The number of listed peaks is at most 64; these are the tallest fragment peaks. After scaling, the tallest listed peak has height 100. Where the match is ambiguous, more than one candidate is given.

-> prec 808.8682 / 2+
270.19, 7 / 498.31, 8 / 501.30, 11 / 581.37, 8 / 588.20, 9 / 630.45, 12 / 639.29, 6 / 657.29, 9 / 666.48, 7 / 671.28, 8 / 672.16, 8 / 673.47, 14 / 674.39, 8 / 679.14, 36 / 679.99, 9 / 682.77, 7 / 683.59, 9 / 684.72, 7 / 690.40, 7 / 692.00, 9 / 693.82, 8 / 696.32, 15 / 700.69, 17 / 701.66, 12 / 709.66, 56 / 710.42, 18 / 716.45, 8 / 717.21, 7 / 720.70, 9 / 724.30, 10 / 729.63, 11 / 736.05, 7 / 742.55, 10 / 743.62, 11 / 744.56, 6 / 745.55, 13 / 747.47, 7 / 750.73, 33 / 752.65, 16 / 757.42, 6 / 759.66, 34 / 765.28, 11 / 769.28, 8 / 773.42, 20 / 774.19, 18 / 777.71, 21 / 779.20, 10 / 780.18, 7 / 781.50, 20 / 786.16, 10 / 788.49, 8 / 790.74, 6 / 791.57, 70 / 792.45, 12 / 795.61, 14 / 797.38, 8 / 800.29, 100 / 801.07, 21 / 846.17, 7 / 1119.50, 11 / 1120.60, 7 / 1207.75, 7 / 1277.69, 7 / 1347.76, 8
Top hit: AVVC[+57.0215]ASTGNTSASASAY (confidence 65%)
Neutral mass: 1615.722 Da
Identified fragments: 498.31 y5; 757.42 y8; 270.19 b3; 501.30 b5; 588.20 b6; 1119.50 b12; 1277.69 b14; 671.28 b7-H2O; 1347.76 y14 or b15-NH3; 800.29 prec-H2O²⁺; 1120.60 b12 13C

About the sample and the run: Sample organism: Cutibacterium granulosum DSM 20700. Cleaved with trypsin. The measurements used Orbitrap Fusion Lumos as the mass spectrometer and CID for fragmentation. The fragment scans are low resolution (about ±0.5 m/z).